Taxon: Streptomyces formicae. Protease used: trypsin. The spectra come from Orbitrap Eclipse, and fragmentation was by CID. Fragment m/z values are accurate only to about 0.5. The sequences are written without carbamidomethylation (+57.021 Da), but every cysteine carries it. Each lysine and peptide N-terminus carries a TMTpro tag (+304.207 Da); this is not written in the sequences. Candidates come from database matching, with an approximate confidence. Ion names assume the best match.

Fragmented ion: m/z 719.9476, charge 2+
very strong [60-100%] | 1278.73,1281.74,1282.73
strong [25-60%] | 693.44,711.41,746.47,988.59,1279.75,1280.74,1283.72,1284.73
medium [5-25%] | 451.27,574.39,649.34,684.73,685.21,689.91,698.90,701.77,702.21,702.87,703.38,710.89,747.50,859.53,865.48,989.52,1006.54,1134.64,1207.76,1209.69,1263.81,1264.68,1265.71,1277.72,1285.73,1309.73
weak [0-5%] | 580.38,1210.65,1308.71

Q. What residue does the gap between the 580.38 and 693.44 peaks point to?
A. The spacing comes out at 113.06. That corresponds to leucine or isoleucine (L/I), residue mass 113.08.

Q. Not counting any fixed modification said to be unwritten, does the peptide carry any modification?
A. No, nothing to report.

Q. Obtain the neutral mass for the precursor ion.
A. 1437.881 Da; that is (m/z − 1.00728) times 2.

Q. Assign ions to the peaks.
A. 451.27: y1 +K, 580.38: y2 +E, 693.44: y3 +L, 865.48: y5 +GD, 574.39: b2 +IR, 746.47: b4 +GD, 859.53: b5 +L, 988.59: b6 +E, 711.41: parent-H2O^2, 747.50: b4 iso1, 989.52: b6 iso1

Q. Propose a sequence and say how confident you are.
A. IRGDLEK
How sure: 98%

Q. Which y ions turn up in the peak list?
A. y1, y2, y3 and y5.

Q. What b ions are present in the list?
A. b2, b4, b5 and b6.